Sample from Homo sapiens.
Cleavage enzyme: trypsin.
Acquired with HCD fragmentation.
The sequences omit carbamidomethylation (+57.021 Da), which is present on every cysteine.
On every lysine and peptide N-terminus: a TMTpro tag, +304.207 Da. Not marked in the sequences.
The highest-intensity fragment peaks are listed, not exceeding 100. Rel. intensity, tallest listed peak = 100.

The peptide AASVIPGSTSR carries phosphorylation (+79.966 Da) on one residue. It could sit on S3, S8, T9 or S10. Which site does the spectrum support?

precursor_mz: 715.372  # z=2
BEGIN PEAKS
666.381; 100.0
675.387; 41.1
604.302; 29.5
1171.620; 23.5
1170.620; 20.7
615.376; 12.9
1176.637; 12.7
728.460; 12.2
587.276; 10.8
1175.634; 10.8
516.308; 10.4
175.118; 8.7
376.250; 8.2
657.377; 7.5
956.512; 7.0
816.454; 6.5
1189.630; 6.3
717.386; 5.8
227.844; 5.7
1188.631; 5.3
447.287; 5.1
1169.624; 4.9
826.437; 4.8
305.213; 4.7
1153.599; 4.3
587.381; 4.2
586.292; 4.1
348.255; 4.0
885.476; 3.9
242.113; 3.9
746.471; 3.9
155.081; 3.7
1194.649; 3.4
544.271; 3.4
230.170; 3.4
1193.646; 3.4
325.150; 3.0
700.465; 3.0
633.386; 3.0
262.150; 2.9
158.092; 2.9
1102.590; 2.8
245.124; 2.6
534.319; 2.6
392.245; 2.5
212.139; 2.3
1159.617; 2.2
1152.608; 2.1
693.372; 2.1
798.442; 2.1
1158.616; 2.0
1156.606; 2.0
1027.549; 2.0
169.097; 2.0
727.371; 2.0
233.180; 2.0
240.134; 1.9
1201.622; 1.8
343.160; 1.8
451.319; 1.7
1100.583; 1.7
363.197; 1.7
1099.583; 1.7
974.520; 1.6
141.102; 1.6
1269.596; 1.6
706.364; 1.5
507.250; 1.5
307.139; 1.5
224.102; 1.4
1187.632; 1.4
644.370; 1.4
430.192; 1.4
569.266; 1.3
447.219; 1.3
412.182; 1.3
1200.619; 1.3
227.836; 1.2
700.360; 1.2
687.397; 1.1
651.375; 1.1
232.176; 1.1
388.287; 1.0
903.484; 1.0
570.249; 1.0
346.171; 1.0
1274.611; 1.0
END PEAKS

Agreement with y6 at 604.302, y7 at 717.386 and y8 at 816.454 is found for S3 but not for S8. What is seen for y6 at 604.302, y7 at 717.386 and y8 at 816.454 fits S3 and does not fit T9. S3 accounts for y6 at 604.302, y7 at 717.386 and y8 at 816.454, which S10 cannot do. Site: S3. Peptide: AAS(ph)VIPGSTSR.

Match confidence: 0.99
Explained peaks: 155.081: PG internal, 158.092: y1-NH3, 175.118: y1, 224.102: PGS-H2O internal, 242.113: PGS internal, 245.124: y2-NH3, 262.150: y2, 305.213: cleaved tag, 343.160: PGST internal, 346.171: y3-NH3, 348.255: a1, 363.197: y3, 376.250: b1, 430.192: PGSTS internal, 447.287: b2, 507.250: y5, 516.308: b3-H3PO4, 586.292: a3, 587.276: y6-NH3, 604.302: y6, 615.376: b4-H3PO4, 666.381: precursor-H3PO4²⁺, 700.360: y7-NH3, 706.364: precursor-H2O²⁺, 717.386: y7, 728.460: b5-H3PO4, 798.442: y8-H2O, 816.454: y8, 826.437: b5, 885.476: y9-H3PO4, 956.512: y10-H3PO4